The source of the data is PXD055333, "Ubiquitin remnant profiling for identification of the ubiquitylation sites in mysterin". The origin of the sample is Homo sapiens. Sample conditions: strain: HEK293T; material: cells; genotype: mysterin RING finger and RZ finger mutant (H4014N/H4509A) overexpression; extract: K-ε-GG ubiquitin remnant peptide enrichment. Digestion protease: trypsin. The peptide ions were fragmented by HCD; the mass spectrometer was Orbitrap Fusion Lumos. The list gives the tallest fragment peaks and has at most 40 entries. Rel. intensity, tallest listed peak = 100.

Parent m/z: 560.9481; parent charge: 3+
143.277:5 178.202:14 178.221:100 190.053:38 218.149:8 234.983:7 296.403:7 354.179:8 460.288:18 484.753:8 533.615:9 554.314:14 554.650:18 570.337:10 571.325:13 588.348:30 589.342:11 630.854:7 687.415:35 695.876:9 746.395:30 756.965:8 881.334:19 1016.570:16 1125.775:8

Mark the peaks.
218.149 is y2 +AK, 460.288 is y3 +K[+114.0429], 588.348 is y4 +Q, 687.415 is y5 +V, 1016.570 is y8 +SEL, 695.876 is y11++ +MDK, 746.395 is y12++ +T, 190.053 is b1 +[+42.0106]-M[+15.9949], 881.334 is b7, 570.337 is y4-H2O, 571.325 is y4-NH3

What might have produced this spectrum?
[+42.0106]-M[+15.9949]TMDKSELVQK[+114.0429]AK
ID confidence: confident, 98%

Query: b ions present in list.
b1 and b7.

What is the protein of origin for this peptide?
14-3-3 protein beta/alpha (YWHAB, P31946), residues 1 to 13.

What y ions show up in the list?
y2, y3, y4, y5, y8, y11 and y12.

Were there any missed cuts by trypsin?
1 missed, following K5.